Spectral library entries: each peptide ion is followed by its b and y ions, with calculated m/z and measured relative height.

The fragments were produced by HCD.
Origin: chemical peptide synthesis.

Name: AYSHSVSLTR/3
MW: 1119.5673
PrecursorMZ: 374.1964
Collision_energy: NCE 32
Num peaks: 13
175.119 19 y1
235.108 3 b2
276.167 15 y2
389.251 11 y3
400.225 29 y7++
443.741 13 y8++
476.283 42 y4
525.272 3 y9++
546.231 2 b5
575.351 34 y5
662.383 100 y6
799.442 7 y7
886.474 3 y8

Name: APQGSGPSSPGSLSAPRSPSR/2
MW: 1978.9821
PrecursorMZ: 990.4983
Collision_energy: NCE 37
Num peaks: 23
169.097 36 b2
175.119 75 y1
297.156 24 b3
354.177 20 b4
359.204 37 y3
441.209 12 b5
446.236 61 y4
606.328 27 y12++
649.844 19 y13++
699.390 27 y6
741.887 56 y15++
769.348 12 b9
770.397 63 y16++
813.913 25 y17++
842.424 56 y18++
906.453 25 y19++
954.980 100 y20++
1211.649 42 y12
1298.681 12 y13
1482.766 19 y15
1534.761 20 b17
1683.841 19 y18
1811.899 14 y19

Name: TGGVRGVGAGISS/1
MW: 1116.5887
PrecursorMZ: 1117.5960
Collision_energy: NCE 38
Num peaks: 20
159.076 19 b2
193.082 12 y2
216.098 100 b3
306.166 3 y3
315.166 36 b4
471.267 81 b5
491.246 9 y6
528.289 21 b6
590.314 4 y7
627.357 9 b7
647.336 4 y8
684.379 10 b8
755.416 9 b9
803.437 8 y9
812.437 12 b10
902.505 4 y10
925.521 6 b11
959.527 9 y11
1012.553 21 b12
1016.548 13 y12